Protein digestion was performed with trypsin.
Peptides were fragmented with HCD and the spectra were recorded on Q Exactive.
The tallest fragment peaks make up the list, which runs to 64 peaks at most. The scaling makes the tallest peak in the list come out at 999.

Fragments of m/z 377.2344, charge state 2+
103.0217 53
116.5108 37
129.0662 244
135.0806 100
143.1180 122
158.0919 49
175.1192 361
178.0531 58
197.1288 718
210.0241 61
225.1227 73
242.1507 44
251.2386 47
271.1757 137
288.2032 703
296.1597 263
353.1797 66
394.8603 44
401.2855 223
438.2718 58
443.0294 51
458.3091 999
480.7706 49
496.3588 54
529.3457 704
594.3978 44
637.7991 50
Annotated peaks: 175.1192 is y1+; 288.2032 is y2+; 401.2855 is y3+; 458.3091 is y4+; 529.3457 is y5+; 225.1227 is b2+; 296.1597 is b3+; 353.1797 is b4+; 158.0919 is y1-NH3+; 271.1757 is y2-NH3+; 197.1288 is a2+; 129.0662 is internal AG; 242.1507 is internal IAG
Candidate peptides:
1. [-17.0265]-QIAGILR, 0.99
Mods: cyclisation to pyroglutamate on the N-terminus
Molecular formula: C34H60N10O9
Share of listed intensity explained: 85%
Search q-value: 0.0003